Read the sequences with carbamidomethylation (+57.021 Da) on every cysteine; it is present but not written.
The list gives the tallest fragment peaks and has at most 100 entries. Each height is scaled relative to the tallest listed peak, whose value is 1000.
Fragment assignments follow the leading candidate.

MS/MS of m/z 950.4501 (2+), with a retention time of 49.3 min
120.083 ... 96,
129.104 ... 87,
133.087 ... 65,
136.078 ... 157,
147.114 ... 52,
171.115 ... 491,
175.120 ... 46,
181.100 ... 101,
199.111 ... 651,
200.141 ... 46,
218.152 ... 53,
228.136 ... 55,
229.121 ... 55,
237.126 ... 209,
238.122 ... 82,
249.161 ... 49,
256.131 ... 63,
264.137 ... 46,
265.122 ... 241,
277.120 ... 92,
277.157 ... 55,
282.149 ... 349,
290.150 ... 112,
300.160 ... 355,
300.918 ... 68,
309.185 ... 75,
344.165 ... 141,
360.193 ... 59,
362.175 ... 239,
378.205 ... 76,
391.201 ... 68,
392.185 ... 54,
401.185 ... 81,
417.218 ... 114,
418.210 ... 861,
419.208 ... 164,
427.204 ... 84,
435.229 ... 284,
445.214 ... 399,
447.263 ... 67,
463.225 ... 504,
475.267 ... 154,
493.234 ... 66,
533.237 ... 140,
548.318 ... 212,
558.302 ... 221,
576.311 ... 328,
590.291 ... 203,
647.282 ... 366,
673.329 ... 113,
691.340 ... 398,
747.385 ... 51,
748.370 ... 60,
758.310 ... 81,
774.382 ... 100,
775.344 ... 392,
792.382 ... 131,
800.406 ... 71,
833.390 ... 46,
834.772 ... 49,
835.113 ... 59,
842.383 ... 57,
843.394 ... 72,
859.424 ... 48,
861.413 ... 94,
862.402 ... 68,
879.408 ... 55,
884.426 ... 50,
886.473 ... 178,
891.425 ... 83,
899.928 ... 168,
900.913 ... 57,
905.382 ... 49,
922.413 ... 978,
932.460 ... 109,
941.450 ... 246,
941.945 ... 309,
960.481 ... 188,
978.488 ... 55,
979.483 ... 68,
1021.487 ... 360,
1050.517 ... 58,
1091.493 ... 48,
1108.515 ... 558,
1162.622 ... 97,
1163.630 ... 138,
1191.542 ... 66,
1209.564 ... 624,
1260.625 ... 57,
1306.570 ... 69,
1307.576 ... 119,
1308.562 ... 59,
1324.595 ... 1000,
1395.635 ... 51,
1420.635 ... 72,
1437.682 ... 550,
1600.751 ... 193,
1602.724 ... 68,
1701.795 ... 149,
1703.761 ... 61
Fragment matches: {"imm. F": 120.083, "imm. Y": 136.078, "a2": 171.115, "b2-H2O": 181.100, "b2": 199.111, "int LD": 229.121, "int TY-CO": 237.126, "int YL-CO": 249.161, "int TY": 265.122, "int YL": 277.157, "b3-H2O": 282.149, "y2": 290.150, "b3": 300.160, "int PTY-H2O": 344.165, "int PTY": 362.175, "int TYL": 378.205, "int YLD": 392.185, "y3-NH3": 401.185, "y3": 418.210, "a4": 435.229, "b4-H2O": 445.214, "b4": 463.225, "int TYLD": 493.234, "y4": 533.237, "a5": 548.318, "b5-H2O": 558.302, "b5": 576.311, "int PTYLD": 590.291, "y5": 647.282, "b6-H2O": 673.329, "b6": 691.340, "y6-NH3": 758.310, "b7-H2O": 774.382, "y6": 775.344, "b7": 792.382, "b8-H2O": 861.413, "y15²⁺": 899.928, "y7-NH3": 905.382, "y7": 922.413, "precursor-H2O²⁺": 941.450, "precursor-NH3²⁺": 941.945, "b9-H2O": 960.481, "b9": 978.488, "b9 M+1": 979.483, "y8": 1021.487, "y9-NH3": 1091.493, "y9": 1108.515, "y10": 1209.564, "y11-NH3": 1307.576, "y11": 1324.595, "y12": 1437.682, "y13": 1600.751, "y14": 1701.795}
Best candidate: TPTYLDTSVFQNDQRD (0.99)
Mods: none | Calculated monoisotopic mass: 1898.8646 Da | Source protein: Pore-forming protein (CKN69_10325, A0A7Z8CZ57) | Residues: 144-159 | Protein's organism: Carnobacterium divergens | Neutral mass: 1898.886 Da | Residues the ladder does not order: R15-D16

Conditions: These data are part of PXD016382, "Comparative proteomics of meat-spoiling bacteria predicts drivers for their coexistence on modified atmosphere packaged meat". Sample details: material: bacterial cells; medium: meat simulation medium; time: exponential growth phase. For digestion, trypsin was used. The mass spectrometer used was Q Exactive HF-X, with HCD as the fragmentation method.